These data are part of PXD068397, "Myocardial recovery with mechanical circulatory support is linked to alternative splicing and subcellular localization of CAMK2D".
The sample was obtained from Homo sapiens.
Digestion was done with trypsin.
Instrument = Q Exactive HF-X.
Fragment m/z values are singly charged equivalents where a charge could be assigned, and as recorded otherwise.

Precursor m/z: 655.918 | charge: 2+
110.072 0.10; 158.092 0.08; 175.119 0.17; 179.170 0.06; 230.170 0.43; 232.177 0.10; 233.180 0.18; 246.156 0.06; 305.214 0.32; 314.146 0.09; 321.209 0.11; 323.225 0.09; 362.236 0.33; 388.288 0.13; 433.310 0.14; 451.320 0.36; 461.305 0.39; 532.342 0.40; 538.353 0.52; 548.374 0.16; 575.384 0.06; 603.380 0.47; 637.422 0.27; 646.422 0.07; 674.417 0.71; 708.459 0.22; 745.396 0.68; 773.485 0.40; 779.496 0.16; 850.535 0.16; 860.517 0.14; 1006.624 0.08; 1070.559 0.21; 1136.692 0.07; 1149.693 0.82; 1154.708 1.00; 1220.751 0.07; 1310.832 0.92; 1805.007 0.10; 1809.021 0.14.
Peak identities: tag ion = 305.21; b1 = 362.24; a2 = 433.31; y1 = 451.32; b2 = 461.31; b3 = 532.34; y2 = 538.35; a4 = 575.38; b4 = 603.38; y3 = 637.42; a5 = 646.42; b5 = 674.42; y4 = 708.46; b6 = 773.49; y5 = 779.50; y6 = 850.54; b7 = 860.52; p = 1310.83
Match: (tmtpro)-GVAAAVSK(tmtpro) (confidence 99%)
Calculated monoisotopic mass: 1309.8215 Da; Bonds covered: 7 of 7; Precursor neutral mass: 1309.821 Da; Specificity: one end was not made by the enzyme